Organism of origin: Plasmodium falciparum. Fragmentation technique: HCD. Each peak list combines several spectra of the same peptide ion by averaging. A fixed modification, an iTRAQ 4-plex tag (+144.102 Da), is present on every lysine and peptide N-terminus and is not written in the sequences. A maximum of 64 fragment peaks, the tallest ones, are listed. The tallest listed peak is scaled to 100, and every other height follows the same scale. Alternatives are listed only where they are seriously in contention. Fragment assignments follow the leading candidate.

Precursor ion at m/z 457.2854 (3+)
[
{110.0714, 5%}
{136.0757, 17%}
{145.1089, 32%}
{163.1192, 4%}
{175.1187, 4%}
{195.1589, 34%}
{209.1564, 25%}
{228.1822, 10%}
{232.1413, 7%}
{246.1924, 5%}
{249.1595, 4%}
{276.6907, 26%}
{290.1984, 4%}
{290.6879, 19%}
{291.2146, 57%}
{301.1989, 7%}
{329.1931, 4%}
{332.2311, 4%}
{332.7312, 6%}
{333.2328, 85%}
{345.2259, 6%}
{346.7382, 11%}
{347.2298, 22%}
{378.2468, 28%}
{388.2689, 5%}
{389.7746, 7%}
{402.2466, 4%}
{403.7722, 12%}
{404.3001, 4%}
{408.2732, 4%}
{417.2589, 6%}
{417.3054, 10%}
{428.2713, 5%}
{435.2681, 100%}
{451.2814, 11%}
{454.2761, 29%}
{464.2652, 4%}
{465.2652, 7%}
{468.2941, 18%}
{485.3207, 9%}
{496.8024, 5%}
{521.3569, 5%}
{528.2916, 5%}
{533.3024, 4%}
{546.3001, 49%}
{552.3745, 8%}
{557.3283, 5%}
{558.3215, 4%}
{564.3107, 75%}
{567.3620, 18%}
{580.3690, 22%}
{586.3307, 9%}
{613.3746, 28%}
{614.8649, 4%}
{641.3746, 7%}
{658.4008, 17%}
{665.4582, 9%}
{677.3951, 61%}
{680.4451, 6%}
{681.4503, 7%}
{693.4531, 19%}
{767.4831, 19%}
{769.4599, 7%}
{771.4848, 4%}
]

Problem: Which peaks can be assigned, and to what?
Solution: 291.2146 (y1 +K); 378.2468 (y2 +S); 435.2681 (y3 +G); 564.3107 (y4 +E); 677.3951 (y5 +L); 417.3054 (b1 +K); 209.1564 (b1²⁺); 580.3690 (b2 +Y); 290.6879 (b2²⁺); 693.4531 (b3 +I); 347.2298 (b3²⁺); 403.7722 (b4²⁺ +L); 468.2941 (b5²⁺ +E); 496.8024 (b6²⁺ +G); 417.2589 (y3-H2O); 546.3001 (y4-H2O); 552.3745 (a2); 665.4582 (a3); 451.2814 (precursor-H2O³⁺); 136.0757 (imm Y); 145.1089 (whole tag)

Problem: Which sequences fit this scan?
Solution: KYILEGSK (99%)

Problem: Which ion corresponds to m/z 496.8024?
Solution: m/z 496.8024 represents b6²⁺, namely the first 6 residues (KYILEG), charge 2+.

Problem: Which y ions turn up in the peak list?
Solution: y1, y2, y3, y4 and y5.